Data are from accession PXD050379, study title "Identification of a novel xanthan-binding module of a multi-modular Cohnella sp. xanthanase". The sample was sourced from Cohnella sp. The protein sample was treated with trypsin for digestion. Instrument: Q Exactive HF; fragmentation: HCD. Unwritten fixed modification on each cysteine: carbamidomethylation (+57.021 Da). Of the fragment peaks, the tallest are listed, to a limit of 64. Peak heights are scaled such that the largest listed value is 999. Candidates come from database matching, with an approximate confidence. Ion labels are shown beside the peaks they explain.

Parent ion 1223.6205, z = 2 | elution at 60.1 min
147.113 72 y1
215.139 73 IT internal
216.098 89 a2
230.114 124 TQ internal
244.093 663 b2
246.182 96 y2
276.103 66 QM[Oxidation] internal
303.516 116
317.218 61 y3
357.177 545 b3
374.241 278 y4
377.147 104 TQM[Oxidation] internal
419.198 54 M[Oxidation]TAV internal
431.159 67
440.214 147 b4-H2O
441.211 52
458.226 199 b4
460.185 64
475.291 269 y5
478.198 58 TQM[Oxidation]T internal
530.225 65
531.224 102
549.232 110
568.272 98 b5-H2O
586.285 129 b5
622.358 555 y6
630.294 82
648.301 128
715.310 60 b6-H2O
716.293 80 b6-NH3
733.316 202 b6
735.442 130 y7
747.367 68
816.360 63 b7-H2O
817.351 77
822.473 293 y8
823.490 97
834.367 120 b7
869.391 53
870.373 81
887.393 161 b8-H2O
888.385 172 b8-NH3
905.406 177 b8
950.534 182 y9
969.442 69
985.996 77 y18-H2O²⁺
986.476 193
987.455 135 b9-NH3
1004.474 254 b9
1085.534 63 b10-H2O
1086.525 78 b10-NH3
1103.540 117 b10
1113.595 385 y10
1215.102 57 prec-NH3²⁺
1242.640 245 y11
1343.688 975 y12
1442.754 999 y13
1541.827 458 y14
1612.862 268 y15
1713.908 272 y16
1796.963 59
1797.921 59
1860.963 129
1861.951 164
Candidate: NEITQM[Oxidation]TAVVTEYQSIFTGAVK (prob. 99%)
Modified residues: oxidation on M6
Chemical formula: C107H172N26O37S
Precursor mass error: +6.8 ppm
Explained intensity: 84%
Cleavages seen: 20 of 21
Precursor neutral mass: 2445.226 Da
Residues the ladder does not order: N1-E2